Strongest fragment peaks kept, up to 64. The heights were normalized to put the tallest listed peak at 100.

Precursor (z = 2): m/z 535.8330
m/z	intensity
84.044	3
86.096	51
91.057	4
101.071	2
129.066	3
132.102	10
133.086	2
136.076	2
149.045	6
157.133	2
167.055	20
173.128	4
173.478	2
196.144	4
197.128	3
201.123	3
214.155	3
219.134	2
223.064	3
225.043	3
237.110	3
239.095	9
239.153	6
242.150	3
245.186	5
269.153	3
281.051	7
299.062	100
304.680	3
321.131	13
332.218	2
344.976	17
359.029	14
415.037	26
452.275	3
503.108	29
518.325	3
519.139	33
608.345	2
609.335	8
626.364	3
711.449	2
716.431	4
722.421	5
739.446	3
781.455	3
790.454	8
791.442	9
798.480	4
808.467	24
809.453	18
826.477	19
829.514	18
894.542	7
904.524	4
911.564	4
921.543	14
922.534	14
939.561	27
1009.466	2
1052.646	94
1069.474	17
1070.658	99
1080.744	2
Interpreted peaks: 132.102 [y1 +L], 245.186 [y2 +L], 332.218 [y3 +S], 716.431 [y6 +RDL], 829.514 [y7 +L], 242.150 [b2 +QI], 626.364 [b5 +LRD], 739.446 [b6 +L], 826.477 [b7 +S], 939.561 [b8 +L], 609.335 [b5-NH3], 304.680 [b5-H2O 2+], 722.421 [b6-NH3], 808.467 [b7-H2O], 809.453 [b7-NH3], 921.543 [b8-H2O], 922.534 [b8-NH3], 101.071 [a1], 214.155 [a2], 711.449 [a6], 798.480 [a7], 911.564 [a8], 1070.658 [precursor], 84.044 [Q-NH3 immonium], 86.096 [L/I immonium]
Candidate: QILRDLSLL (secure)
Modified residues: none | Matched intensity: 42% | Backbone bonds with an ion: 6 of 8 | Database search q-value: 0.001 | Order not fixed by the main ion series: Q1-I2, R4-D5

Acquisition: Source organism: Homo sapiens. Recorded for this sample: run type: fraction series; strain: SK-N-MC expressing HLA-A*02:01; material: cells; health: Ewing sarcoma; treatment: untreated; extract: HLA class I peptides (bb7.2 immunoprecipitation); fraction: 5. Enzyme: none (no digestion step). Tandem mass spectra were obtained on Orbitrap Fusion.